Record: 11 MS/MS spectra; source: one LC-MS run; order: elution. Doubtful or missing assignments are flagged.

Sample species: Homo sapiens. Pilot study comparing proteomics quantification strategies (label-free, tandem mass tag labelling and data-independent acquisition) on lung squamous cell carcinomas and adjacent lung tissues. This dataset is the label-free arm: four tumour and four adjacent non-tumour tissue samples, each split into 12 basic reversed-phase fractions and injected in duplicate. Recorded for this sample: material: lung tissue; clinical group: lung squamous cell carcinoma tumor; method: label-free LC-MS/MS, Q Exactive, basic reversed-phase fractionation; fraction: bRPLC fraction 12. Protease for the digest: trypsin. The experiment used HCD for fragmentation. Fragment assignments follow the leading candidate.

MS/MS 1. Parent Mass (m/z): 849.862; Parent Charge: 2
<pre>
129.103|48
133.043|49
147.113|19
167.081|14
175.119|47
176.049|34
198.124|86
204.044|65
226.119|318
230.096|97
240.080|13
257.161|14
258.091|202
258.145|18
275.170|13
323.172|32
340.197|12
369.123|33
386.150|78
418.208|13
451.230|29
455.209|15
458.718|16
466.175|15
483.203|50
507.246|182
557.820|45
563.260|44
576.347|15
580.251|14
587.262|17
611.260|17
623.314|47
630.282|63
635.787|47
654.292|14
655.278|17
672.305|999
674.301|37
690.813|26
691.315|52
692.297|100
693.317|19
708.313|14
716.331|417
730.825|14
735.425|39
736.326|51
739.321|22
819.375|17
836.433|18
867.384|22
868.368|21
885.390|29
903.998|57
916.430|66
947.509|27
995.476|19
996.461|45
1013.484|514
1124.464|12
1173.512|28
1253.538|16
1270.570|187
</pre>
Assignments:
  147.113 y(1) +K
  275.170 y(2) +Q
  563.260 y(4) +C[Carbamidomethyl]Q
  691.315 y(5) +Q
  819.375 y(6) +Q
  916.430 y(7) +P
  458.718 y(7)++
  1013.484 y(8) +P
  507.246 y(8)++
  1173.512 y(9) +C[Carbamidomethyl]
  587.262 y(9)++
  1270.570 y(10) +P
  635.787 y(10)++
  204.044 b(1) +[Carbamyl]-C[Carbamidomethyl]
  129.103 y(1)-H2O
  257.161 y(2)-H2O
  258.145 y(2)-NH3
  674.301 y(5)-NH3
  996.461 y(8)-NH3
  1253.538 y(10)-NH3
  176.049 a(1)
  323.172 internal-PQP
  386.150 internal-QPC[Carbamidomethyl]
  451.230 internal-PPQQ
  483.203 internal-PQPC[Carbamidomethyl]
  580.251 internal-PQPC[Carbamidomethyl]P
  611.260 internal-PPQQC[Carbamidomethyl]
  708.313 internal-PC[Carbamidomethyl]PPQQ
  739.321 internal-PPQQC[Carbamidomethyl]Q
  133.043 immonium C(cam)
Call: [Carbamyl]-C[Carbamidomethyl]PQPC[Carbamidomethyl]PPQQC[Carbamidomethyl]QQK 99%
Precursor neutral mass: 1697.709 Da

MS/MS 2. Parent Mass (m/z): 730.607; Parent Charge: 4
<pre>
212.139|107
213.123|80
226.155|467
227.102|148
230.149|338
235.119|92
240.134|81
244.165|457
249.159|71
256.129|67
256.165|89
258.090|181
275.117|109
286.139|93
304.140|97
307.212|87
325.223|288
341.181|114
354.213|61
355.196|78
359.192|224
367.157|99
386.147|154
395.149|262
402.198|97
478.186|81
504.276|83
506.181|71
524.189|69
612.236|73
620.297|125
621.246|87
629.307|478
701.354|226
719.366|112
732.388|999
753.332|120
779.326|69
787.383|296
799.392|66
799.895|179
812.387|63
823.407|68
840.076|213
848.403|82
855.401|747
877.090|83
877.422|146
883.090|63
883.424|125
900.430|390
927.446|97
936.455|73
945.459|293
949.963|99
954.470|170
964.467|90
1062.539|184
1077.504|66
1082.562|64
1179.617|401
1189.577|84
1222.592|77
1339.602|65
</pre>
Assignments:
  244.165 y(2) +PK
  629.307 y(5) +PC[Carbamidomethyl]Q
  855.401 y(7) +PE
  954.470 y(8) +V
  1082.562 y(9) +K
  1179.617 y(10) +P
  787.383 y(13)++ +PC[Carbamidomethyl]H
  900.430 y(15)++ +PE
  949.963 y(16)++ +V
  230.149 b(2) +TK
  359.192 b(3) +E
  753.332 b(6) +PC[Carbamidomethyl]H
  226.155 y(2)-H2O
  354.213 y(3)-H2O
  355.196 y(3)-NH3
  936.455 y(8)-H2O
  212.139 b(2)-H2O
  213.123 b(2)-NH3
  341.181 b(3)-H2O
  325.223 internal-PKV
  386.147 internal-PC[Carbamidomethyl]Q
  395.149 internal-PC[Carbamidomethyl]H
  524.189 internal-EPC[Carbamidomethyl]H
  620.297 internal-PC[Carbamidomethyl]HPK
  621.246 internal-PEPC[Carbamidomethyl]H
  719.366 internal-PC[Carbamidomethyl]HPKV
Call: TKEPC[Carbamidomethyl]HPK[Carbamyl]VPEPC[Carbamidomethyl]HPKVPEPC[Carbamidomethyl]QPK 70%; else [Carbamyl]-TKEPC[Carbamidomethyl]HPKVPEPC[Carbamidomethyl]HPKVPEPC[Carbamidomethyl]QPK 25%
Precursor neutral mass: 2918.399 Da

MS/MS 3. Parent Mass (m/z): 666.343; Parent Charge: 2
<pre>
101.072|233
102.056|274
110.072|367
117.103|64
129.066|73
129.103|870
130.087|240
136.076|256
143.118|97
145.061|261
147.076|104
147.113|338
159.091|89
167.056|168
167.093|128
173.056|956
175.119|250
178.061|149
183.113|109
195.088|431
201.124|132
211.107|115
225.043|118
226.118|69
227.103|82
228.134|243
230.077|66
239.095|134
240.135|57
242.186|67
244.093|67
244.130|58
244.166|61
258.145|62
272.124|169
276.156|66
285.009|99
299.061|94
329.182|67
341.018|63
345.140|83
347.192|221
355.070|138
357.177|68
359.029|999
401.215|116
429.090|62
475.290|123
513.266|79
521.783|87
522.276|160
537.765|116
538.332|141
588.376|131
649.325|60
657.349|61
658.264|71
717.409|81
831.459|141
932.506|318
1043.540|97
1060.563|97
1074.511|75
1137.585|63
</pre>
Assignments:
  147.113 y(1) +K
  276.156 y(2) +E
  347.192 y(3) +A
  475.290 y(4) +K
  588.376 y(5) +L
  717.409 y(6) +E
  831.459 y(7) +N
  932.506 y(8) +T
  1060.563 y(9) +Q
  173.056 b(1) +[Carbamyl]-E
  272.124 b(2) +V
  129.103 y(1)-H2O
  130.087 y(1)-NH3
  258.145 y(2)-H2O
  329.182 y(3)-H2O
  1043.540 y(9)-NH3
  521.783 y(9)-H2O++
  522.276 y(9)-NH3++
  145.061 a(1)
  244.130 a(2)
  345.140 internal-TNE
  357.177 internal-NEL
  101.072 immonium Q
  102.056 immonium E
Call: [Carbamyl]-EVQTNELKAEK 99%
Protein match: Band 4.1-like protein 2 (EPB41L2, O43491)
Precursor neutral mass: 1330.671 Da

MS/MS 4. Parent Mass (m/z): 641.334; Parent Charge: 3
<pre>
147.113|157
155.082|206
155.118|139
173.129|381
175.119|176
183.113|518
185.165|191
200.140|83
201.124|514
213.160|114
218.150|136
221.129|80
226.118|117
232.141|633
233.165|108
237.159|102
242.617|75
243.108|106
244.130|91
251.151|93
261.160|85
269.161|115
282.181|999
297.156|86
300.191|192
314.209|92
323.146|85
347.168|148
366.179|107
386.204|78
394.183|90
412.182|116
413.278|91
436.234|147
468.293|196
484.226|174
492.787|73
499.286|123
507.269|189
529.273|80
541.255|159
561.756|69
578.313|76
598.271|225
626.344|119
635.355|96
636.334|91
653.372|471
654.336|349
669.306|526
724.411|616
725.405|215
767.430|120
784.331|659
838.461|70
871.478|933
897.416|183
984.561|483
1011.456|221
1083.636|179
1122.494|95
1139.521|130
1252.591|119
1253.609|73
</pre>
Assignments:
  175.119 y(1) +R
  232.141 y(2) +G
  347.168 y(3) +D
  484.226 y(4) +H
  242.617 y(4)++
  598.271 y(5) +N
  669.306 y(6) +A
  784.331 y(7) +D
  897.416 y(8) +L
  1011.456 y(9) +N
  1139.521 y(10) +Q
  1122.494 y(10)-NH3
  226.118 b(2)-NH3
  297.156 b(3)-NH3
  412.182 b(4)-NH3
  323.146 internal-ANH
  386.204 internal-AADK
Call: [Carbamyl]-KAADKLIQNLDANHDGR 99%
Protein match: Protein S100-A16 (S100A16, Q96FQ6)
Precursor neutral mass: 1920.980 Da

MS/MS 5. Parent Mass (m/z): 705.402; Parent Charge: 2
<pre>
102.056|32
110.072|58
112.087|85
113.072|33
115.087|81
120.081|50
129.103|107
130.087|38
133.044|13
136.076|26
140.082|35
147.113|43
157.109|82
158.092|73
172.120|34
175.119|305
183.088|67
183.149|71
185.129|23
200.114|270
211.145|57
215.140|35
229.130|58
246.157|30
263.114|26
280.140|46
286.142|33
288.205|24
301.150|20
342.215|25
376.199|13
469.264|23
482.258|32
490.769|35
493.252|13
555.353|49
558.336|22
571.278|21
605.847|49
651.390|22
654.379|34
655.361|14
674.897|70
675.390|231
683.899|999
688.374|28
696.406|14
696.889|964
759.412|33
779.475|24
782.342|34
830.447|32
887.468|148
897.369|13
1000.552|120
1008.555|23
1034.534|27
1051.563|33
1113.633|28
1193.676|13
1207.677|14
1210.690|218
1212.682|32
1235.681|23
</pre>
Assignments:
  175.119 y(1) +R
  246.157 y(2) +A
  558.336 y(5) +QAL
  759.412 y(7) +SN
  830.447 y(8) +A
  887.468 y(9) +G
  1000.552 y(10) +L
  1113.633 y(11) +L
  1210.690 y(12) +P
  605.847 y(12)++
  200.114 b(1) +[Carbamyl]-R
  651.390 b(6)
  490.769 b(9)++ +SNQ
  1051.563 b(10) +A
  1235.681 b(12) +LA
  157.109 y(1)-H2O
  158.092 y(1)-NH3
  229.130 y(2)-NH3
  342.215 y(3)-NH3
  280.140 b(2)-NH3
  482.258 b(9)-NH3++
  1034.534 b(10)-NH3
  172.120 a(1)
  696.889 prec-NH3++
  183.149 internal-PL-CO
  185.129 internal-AL
  211.145 internal-PL
  112.087 immonium R-NH3
Call: [Carbamyl]-RPLLGASNQALAR 99%
Protein match: Eosinophil peroxidase (EPX, P11678)
Precursor neutral mass: 1408.789 Da

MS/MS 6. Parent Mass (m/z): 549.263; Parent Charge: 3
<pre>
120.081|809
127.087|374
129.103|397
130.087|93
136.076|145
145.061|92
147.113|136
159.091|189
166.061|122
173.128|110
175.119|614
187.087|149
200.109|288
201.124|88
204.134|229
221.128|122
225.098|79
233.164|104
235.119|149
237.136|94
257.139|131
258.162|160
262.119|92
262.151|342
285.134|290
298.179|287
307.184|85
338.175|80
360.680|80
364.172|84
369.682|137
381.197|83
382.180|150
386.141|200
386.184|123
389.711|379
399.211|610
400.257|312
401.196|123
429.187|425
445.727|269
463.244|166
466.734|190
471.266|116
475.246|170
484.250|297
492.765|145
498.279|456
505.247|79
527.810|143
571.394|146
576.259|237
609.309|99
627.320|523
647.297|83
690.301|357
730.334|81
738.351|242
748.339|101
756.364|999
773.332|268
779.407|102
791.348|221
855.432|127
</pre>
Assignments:
  175.119 y(1) +R
  262.151 y(2) +S
  399.211 y(3) +H
  200.109 y(3)++
  498.279 y(4) +V
  627.320 y(5) +E
  756.364 y(6) +E
  855.432 y(7) +V
  145.061 b(1) +[Carbamyl]-T
  429.187 b(3) +FH
  576.259 b(4) +F
  690.301 b(5) +N
  791.348 b(6) +T
  381.197 y(3)-H2O
  382.180 y(3)-NH3
  738.351 y(6)-H2O
  369.682 y(6)-H2O++
  773.332 b(6)-H2O
  401.196 a(3)
  173.128 internal-TV-CO
  201.124 internal-TV
  225.098 internal-HS
  237.136 internal-VH
  257.139 internal-FH-CO
  262.119 internal-FN
  285.134 internal-FH
  120.081 immonium F
Call: [Carbamyl]-TFHFNTVEEVHSR 99%
Protein match: Leukocyte elastase inhibitor (SERPINB1, P30740)
Precursor neutral mass: 1644.767 Da

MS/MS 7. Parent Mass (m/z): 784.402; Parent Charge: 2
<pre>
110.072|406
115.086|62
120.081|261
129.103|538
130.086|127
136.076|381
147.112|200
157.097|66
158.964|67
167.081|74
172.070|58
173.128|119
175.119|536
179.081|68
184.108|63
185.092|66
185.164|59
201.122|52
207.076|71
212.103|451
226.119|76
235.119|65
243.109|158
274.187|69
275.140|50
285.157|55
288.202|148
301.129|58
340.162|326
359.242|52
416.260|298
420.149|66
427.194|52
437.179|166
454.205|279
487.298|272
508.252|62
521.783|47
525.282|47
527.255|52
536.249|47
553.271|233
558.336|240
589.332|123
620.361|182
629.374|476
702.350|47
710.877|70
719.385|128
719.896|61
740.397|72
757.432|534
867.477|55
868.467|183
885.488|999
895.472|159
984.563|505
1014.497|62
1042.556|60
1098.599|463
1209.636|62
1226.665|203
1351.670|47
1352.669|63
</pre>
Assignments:
  175.119 y(1) +R
  288.202 y(2) +L
  359.242 y(3) +A
  416.260 y(4) +G
  487.298 y(5) +A
  558.336 y(6) +A
  629.374 y(7) +A
  757.432 y(8) +Q
  885.488 y(9) +Q
  984.563 y(10) +V
  1098.599 y(11) +N
  1226.665 y(12) +Q
  719.385 y(14)++ +PN
  740.397 y(8)-NH3
  868.467 y(9)-NH3
  1209.636 y(12)-NH3
  710.877 y(14)-NH3++
  184.108 internal-PN-CO
  212.103 internal-PN
  243.109 internal-NQ
  340.162 internal-PNQ
  454.205 internal-PNQN
  553.271 internal-PNQNV
Call: [Carbamyl]-SPNQNVQQAAAGALR 99%
Protein match: Plakophilin-1 (PKP1, Q13835)
Precursor neutral mass: 1566.789 Da

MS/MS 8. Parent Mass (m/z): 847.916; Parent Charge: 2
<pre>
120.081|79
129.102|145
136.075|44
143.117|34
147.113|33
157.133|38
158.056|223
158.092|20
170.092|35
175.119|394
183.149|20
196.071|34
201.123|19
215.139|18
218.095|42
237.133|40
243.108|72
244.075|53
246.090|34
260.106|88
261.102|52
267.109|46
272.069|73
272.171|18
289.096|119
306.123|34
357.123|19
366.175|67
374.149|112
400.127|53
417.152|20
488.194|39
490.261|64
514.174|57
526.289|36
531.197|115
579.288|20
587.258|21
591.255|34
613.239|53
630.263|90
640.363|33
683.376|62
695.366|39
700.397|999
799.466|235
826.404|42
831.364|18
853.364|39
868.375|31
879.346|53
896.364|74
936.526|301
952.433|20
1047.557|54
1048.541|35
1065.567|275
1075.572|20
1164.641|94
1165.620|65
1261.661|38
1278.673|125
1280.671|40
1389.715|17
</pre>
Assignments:
  175.119 y(1) +R
  490.261 y(4) +SLD
  700.397 y(6) +PL
  799.466 y(7) +V
  936.526 y(8) +H
  1065.567 y(9) +E
  1164.641 y(10) +V
  1278.673 y(11) +N
  158.056 b(1) +[Carbamyl]-N
  289.096 b(2) +M
  417.152 b(3) +Q
  531.197 b(4) +N
  630.263 b(5) +V
  896.364 b(7) +EH
  158.092 y(1)-NH3
  683.376 y(6)-NH3
  1047.557 y(9)-H2O
  1048.541 y(9)-NH3
  1261.661 y(11)-NH3
  1389.715 y(12)-NH3
  272.069 b(2)-NH3
  400.127 b(3)-NH3
  514.174 b(4)-NH3
  613.239 b(5)-NH3
  879.346 b(7)-NH3
  261.102 a(2)
  868.375 a(7)
  201.123 internal-LS
  237.133 internal-HV
  243.108 internal-QN
  260.106 internal-MQ
  267.109 internal-EH
  366.175 internal-VEH
  374.149 internal-MQN
  526.289 internal-PLSLD
Call: [Carbamyl]-NMQNVEHVPLSLDR 99%
Protein match: Proteasome subunit beta type-1 (PSMB1, P20618)
Precursor neutral mass: 1693.817 Da

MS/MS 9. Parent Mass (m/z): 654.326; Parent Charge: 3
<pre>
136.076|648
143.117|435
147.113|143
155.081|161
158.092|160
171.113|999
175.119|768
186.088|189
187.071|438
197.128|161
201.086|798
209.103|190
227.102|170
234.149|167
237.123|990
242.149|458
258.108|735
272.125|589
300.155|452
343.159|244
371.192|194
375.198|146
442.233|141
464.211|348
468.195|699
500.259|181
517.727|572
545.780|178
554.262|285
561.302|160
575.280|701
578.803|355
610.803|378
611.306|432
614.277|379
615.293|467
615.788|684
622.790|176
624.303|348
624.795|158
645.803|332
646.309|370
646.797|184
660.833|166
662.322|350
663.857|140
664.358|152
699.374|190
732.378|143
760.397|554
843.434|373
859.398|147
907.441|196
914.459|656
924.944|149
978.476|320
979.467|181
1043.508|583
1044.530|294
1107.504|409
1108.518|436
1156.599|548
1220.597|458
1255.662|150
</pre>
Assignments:
  175.119 y(1) +R
  375.198 y(3) +AE
  575.280 y(5) +AE
  760.397 y(7) +GK
  907.441 y(8) +M[Oxidation]
  978.476 y(9) +A
  1107.504 y(10) +E
  554.262 y(10)++
  1220.597 y(11) +I
  610.803 y(11)++
  171.113 b(2) +IG
  300.155 b(3) +E
  371.192 b(4) +A
  158.092 y(1)-NH3
  843.434 y(8)-CH4SO
  1043.508 y(10)-CH4SO
  1156.599 y(11)-CH4SO
  578.803 y(11)-CH4SO++
  1255.662 y(12)-CH4SO
  624.303 b(7)-H2O
  143.117 a(2)
  242.149 internal-AAV
  258.108 internal-GEA
  272.125 internal-AEA
  343.159 internal-AEAA
  611.306 y(11)++ 13C
Call: IGEAEAAVIEAM[Oxidation]GKAEAER 99%
Protein match: Flotillin-2 (FLOT2, Q14254)
Precursor neutral mass: 1959.956 Da

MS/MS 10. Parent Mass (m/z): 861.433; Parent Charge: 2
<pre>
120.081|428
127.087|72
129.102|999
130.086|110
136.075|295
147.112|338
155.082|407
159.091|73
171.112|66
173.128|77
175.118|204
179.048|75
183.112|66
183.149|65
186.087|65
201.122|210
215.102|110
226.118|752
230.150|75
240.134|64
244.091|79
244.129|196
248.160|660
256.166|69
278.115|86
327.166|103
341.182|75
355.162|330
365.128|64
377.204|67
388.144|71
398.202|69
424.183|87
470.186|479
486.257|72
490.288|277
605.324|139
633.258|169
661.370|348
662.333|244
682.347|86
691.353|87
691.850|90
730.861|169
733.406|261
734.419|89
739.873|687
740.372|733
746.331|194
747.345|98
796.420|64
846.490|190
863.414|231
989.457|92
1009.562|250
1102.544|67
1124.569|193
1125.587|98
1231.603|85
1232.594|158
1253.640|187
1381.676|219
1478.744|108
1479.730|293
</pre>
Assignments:
  147.112 y(1) +K
  248.160 y(2) +T
  377.204 y(3) +E
  490.288 y(4) +L
  605.324 y(5) +D
  733.406 y(6) +K
  846.490 y(7) +I
  1009.562 y(8) +Y
  1124.569 y(9) +D
  1253.640 y(10) +E
  1381.676 y(12) +GA
  691.353 y(12)++
  1478.744 y(13) +P
  739.873 y(13)++
  796.420 y(14)++ +L
  244.129 b(2) +[Carbamyl]-SL
  341.182 b(3) +P
  398.202 b(4) +G
  989.457 b(9)
  1232.594 b(11) +KD
  129.102 y(1)-H2O
  130.086 y(1)-NH3
  230.150 y(2)-H2O
  682.347 y(12)-H2O++
  730.861 y(13)-H2O++
  226.118 b(2)-H2O
  127.087 internal-PG-CO
  155.082 internal-PG
  355.162 internal-PGAE
  470.186 internal-PGAED
  486.257 internal-KDLE
  136.075 immonium Y
  691.850 y(12)++ 13C
  740.372 y(13)++ 13C
Call: [Carbamyl]-SLPGAEDYIKDLETK 99%
Protein match: Cartilage-associated protein (CRTAP, O75718)
Precursor neutral mass: 1720.851 Da

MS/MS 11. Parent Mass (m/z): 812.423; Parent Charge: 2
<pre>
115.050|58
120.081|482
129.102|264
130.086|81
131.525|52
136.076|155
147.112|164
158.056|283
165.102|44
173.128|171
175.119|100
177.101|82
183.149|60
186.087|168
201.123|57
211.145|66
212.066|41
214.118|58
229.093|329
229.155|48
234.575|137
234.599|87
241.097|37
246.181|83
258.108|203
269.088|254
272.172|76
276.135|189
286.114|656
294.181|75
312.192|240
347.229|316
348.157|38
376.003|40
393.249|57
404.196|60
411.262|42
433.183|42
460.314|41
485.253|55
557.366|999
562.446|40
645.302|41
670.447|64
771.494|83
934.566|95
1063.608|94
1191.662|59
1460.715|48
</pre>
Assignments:
  147.112 y(1) +K
  246.181 y(2) +V
  347.229 y(3) +T
  460.314 y(4) +I
  557.366 y(5) +P
  670.447 y(6) +I
  771.494 y(7) +T
  934.566 y(8) +Y
  1063.608 y(9) +E
  1191.662 y(10) +Q
  158.056 b(1) +[Carbamyl]-N
  229.093 b(2) +A
  286.114 b(3) +G
  433.183 b(4) +F
  129.102 y(1)-H2O
  130.086 y(1)-NH3
  229.155 y(2)-NH3
  212.066 b(2)-NH3
  269.088 b(3)-NH3
  1460.715 b(13)-NH3
  173.128 internal-TV-CO
  183.149 internal-IP-CO
  201.123 internal-TV
  211.145 internal-IP
  258.108 internal-QE
  276.135 internal-FQ
  294.181 internal-TIP-H2O
  312.192 internal-TIP
  404.196 internal-AGFQ
  411.262 internal-PITV
  120.081 immonium F
  136.076 immonium Y
Call: [Carbamyl]-NAGFQEYTIPITVK 99%
Protein match: Desmocollin-3 (DSC3, Q14574)
Precursor neutral mass: 1622.831 Da